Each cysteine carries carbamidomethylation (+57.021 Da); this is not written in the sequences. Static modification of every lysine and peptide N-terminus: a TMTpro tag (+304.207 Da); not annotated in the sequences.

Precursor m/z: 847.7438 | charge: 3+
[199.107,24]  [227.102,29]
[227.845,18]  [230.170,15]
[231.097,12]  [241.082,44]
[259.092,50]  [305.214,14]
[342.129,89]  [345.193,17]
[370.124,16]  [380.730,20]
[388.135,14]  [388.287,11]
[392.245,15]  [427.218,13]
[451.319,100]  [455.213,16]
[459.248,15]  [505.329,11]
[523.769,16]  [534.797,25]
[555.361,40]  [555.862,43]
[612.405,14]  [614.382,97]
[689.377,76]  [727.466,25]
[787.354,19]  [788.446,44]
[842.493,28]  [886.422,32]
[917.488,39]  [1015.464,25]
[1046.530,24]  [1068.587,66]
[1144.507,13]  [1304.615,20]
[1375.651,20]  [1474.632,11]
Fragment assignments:
- 451.319: y1 +K
- 614.382: y2 +Y
- 727.466: y3 +L
- 842.493: y4 +D
- 1068.587: y6 +PE
- 534.797: y6^2
- 392.245: b1 +S
- 505.329: b2 +L
- 787.354: b4 +S(+79.97)D
- 886.422: b5 +V
- 1015.464: b6 +E
- 1144.507: b7 +E
- 689.377: b4-98
- 788.446: b5-98
- 917.488: b6-98
- 1046.530: b7-98
- 1304.615: b9-98
- 1375.651: b10-98
- 199.107: int(PE-28)
- 227.102: int(PE)
- 231.097: int(EE-28)
- 241.082: int(EE-18)
- 259.092: int(EE)
- 342.129: int(PED)
- 370.124: int(EEE-18)
- 388.135: int(EEE)
- 455.213: int(PEDL)
- 305.214: intact tag
Candidate: SLS(+79.97)DVEEEEAPEDLYK
Confidence in the match: 0.99
Modifications: phosphorylation on S3 | Calculated mass: 2540.2068 Da | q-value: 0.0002 | Organism: Homo sapiens | Precursor neutral mass: 2540.210 Da | Residues the ladder does not order: S3-D4, E8-A10, P11-E12

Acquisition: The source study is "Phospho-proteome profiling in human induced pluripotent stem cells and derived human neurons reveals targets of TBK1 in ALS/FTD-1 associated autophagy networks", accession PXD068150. Sample species: Homo sapiens. Recorded for this sample: method: TMTpro 18-plex, Orbitrap HCD MS2. Proteins were proteolysed with trypsin. Precursor fragmentation: HCD.